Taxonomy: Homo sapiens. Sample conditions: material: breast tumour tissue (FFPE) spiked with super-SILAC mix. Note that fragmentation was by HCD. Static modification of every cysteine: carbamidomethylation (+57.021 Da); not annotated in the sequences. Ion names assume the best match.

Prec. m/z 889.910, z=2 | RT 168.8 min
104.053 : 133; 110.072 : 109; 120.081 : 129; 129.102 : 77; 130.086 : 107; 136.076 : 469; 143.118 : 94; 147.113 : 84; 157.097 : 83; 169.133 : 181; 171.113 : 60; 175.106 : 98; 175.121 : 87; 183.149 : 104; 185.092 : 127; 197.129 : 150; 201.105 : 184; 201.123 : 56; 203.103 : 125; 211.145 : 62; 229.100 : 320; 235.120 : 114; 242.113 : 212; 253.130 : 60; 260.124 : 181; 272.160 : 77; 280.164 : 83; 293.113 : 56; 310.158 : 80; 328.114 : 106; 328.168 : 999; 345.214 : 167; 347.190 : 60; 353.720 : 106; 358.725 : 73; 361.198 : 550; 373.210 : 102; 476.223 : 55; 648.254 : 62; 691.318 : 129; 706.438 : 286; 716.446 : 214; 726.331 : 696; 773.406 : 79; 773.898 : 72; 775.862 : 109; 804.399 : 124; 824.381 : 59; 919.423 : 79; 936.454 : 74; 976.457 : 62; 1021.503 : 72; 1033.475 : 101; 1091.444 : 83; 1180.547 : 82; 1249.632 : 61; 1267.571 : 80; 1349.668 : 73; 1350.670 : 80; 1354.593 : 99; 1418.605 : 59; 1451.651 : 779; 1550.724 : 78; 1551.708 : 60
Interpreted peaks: b(3) 328.168 | y(12) 1451.651 | y(12)++ 726.331 | y(2) 361.198 | b(2) 229.100 | a(2) 201.105 | int. PV-CO 169.133 | int. PV 197.129 | Imm-M 104.053 | Imm-F 120.081 | y(5) 691.318 | int. PS 185.092 | y(6) 804.399 | y(13)++ 775.862 | y(8) 1033.475 | y(11) 1354.593 | y(1) 175.121 | int. PS-CO 157.097 | y(9) 1180.547 | b(3)-H2O 310.158 | y(10) 1267.571 | y(7) 919.423 | y(13) 1550.724 | y(14)++ 824.381 | b(13) 1418.605 | int. IS 201.123 | y(3) 476.223
Match: MPVPSSFNDISQDWR
P(correct): 90%
Not ruled out: none
Monoisotopic mass: 1777.8094 Da
Explained intensity: 58%
Backbone bonds with an ion: 13 of 14
From protein: Beta-glucuronidase (GUSB, P08236)
Order not fixed by the main ion series: S11-Q12